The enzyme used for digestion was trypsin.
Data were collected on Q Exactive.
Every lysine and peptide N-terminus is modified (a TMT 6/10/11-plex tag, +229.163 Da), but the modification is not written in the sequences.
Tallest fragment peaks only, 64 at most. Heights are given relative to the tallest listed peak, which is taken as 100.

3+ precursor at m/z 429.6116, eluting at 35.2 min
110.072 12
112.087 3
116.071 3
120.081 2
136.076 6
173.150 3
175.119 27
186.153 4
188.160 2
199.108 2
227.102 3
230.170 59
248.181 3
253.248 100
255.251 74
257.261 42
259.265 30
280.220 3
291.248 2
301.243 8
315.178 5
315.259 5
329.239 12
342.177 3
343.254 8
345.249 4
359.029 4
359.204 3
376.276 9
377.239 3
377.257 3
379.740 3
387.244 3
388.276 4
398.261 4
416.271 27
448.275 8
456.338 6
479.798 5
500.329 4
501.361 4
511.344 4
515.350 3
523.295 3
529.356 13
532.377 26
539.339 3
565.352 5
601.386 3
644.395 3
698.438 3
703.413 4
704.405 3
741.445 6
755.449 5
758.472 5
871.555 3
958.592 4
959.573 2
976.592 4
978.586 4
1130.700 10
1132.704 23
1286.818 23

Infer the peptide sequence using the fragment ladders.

Precursor record: m/z 429.6116 | charge 3+ | neutral mass 1285.813 Da.

From a start of water plus a proton (19.018), the y ions read from the C-terminal end:
y1 175.119: +156.101 = R
y2 532.377: +357.258 = K(+229.16)
y4 758.472: +226.095 = a gap that fits E + P (order open)
y5 871.555: +113.083 = L/I
y6 958.592: +87.037 = S
MH+ exceeds the last y ion by 328.23, corresponding to V with the terminal +229.16

b series, read from the N-terminus, starting from a proton (1.007):
b1 329.239: +328.232 = V with the terminal +229.16
b2 416.271: +87.032 = S
b3 529.356: +113.085 = L/I
b5 755.449: +226.093 = a gap that fits E + P (order open)
How far from the last b ion to MH+ minus water? 513.36 = a gap that fits K(+229.16) + R (order open)

Reading, N- to C-terminus: VSL<gap 226.093>KR (unresolved stretches are given as masses). L is written for L/I.

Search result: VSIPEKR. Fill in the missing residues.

PE weighs 226.095, for the gap of 226.093.
The peptide's calculated mass is 1285.812 Da.

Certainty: 99%
Fragment ions: imm. R-NH3 112.087, y1 175.119, intact tag 230.170, a1 301.243, b1 329.239, y4 2+ 379.740, a2 388.276, b2-H2O 398.261, b2 416.271, y6 2+ 479.798, a3 501.361, b3-H2O 511.344, y2-NH3 515.350, b3 529.356, y2 532.377, y3-NH3 644.395, y4-NH3 741.445, b5 755.449, y4 758.472, y5 871.555, y6 958.592, precursor 1286.818